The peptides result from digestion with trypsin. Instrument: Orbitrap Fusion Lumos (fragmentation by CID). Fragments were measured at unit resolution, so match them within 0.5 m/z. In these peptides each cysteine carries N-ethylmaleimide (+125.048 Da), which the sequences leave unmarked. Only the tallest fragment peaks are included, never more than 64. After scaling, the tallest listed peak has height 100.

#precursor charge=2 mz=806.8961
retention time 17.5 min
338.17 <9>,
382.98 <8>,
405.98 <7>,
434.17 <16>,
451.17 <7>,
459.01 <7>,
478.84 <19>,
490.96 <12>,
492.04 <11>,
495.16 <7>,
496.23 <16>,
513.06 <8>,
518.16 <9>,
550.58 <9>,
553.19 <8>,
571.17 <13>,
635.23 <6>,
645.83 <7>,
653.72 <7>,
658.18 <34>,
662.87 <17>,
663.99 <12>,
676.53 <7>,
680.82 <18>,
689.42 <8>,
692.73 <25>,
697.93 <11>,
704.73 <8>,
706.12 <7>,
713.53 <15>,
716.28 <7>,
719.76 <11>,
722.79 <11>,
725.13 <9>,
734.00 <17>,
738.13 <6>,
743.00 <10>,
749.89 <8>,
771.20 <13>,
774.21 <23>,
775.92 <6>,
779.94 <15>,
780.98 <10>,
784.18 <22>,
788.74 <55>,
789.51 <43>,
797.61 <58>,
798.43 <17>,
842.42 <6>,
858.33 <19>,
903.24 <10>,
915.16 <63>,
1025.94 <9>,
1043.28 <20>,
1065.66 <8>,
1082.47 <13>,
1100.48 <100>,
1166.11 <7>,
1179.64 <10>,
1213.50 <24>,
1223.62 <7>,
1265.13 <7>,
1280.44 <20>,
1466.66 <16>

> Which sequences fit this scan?
GGNGNLGQGSLSHTWK
Assignment confidence: firm

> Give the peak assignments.
b5-NH3+ 382.98; y3+ 434.17; b6-H2O+ 495.16; b6-NH3+ 496.23; b6+ 513.06; y10++ 550.58; y4-H2O+ or b7-NH3+ 553.19; y4+ 571.17; y5+ 658.18; y13++ 692.73; b9-NH3+ 738.13; y14++ 749.89; y6+ 771.20; p-H2O++ 797.61; b10+ 842.42; y7+ 858.33; y8+ 915.16; y9+ 1043.28; y10-H2O+ 1082.47; y10+ 1100.48; y11+ 1213.50; b14+ 1280.44; b15+ 1466.66

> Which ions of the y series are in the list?
y3, y4, y5, y6, y7, y8, y9, y10, y11, y13 and y14.